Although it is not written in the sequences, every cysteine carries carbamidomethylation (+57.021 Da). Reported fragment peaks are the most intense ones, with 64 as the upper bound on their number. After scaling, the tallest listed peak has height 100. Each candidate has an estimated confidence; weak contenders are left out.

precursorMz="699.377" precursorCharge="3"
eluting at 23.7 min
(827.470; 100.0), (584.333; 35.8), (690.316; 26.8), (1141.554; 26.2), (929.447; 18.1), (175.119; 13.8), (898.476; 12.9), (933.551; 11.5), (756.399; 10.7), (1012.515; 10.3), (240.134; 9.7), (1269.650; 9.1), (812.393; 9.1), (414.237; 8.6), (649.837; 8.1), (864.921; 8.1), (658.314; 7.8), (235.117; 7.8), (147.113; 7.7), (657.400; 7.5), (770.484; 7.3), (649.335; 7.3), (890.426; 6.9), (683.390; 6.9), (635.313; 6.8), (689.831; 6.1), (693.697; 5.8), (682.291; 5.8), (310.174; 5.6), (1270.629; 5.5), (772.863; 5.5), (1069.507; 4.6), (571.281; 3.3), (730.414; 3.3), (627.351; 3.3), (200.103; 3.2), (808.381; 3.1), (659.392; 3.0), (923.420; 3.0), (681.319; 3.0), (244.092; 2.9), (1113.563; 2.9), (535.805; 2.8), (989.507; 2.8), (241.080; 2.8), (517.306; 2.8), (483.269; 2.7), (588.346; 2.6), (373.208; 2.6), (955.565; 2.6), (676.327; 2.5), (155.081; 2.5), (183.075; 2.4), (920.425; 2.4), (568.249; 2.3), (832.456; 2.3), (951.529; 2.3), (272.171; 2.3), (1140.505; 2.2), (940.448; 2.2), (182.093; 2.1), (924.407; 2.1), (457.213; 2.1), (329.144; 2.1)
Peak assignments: 175.119 = y1; 517.306 = y5; 588.346 = y6; 730.414 = y8; 827.470 = y9; 414.237 = y9^2; 955.565 = y10; 627.351 = b6; 756.399 = b7; 898.476 = b9; 1012.515 = b10; 1141.554 = b11; 571.281 = b11^2; 1269.650 = b12; 1113.563 = a11; 693.697 = prec-17^3; 200.103 = AQ internal; 240.134 = PAA internal; 244.092 = NE internal
Peptide: RLAQSAEAANEKPAAAAAVTR
Est. probability: 0.99
Monoisotopic mass: 2095.1134 Da
Share of listed intensity explained: 46%
Bonds covered: 10 of 20
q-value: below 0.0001
Taxon: Nasonia vitripennis
Neutral mass: 2095.109 Da

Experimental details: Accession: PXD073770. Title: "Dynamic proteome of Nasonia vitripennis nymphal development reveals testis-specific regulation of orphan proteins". The sample is from Nasonia vitripennis. For digestion, trypsin was used. The measurements were made on Q Exactive HF.